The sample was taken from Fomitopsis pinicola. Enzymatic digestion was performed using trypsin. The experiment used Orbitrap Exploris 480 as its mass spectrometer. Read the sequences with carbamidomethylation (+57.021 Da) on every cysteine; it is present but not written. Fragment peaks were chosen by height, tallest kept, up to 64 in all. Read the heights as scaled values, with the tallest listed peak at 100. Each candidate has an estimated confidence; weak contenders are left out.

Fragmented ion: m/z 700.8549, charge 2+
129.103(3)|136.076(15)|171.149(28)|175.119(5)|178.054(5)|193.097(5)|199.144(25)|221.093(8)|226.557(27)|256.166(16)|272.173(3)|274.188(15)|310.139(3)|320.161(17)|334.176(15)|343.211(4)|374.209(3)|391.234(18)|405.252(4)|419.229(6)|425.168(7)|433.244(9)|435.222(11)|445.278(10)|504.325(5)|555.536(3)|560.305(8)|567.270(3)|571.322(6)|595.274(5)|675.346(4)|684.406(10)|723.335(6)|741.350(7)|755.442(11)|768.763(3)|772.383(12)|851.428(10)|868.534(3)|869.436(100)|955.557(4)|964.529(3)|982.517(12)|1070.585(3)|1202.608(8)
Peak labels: 175.119 -> y1 +R, 272.173 -> y2 +P, 343.211 -> y3 +A, 571.322 -> y5 +EV, 684.406 -> y6 +I, 755.442 -> y7 +A, 868.534 -> y8 +L, 955.557 -> y9 +S, 1070.585 -> y10 +D
Call: ADGSDSLAIEVAPR, probable
Modifications: none; Elemental formula: C58H97N17O23; Calculated monoisotopic mass: 1399.6943 Da; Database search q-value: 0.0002; Order not fixed by the main ion series: A1-S4, E10-V11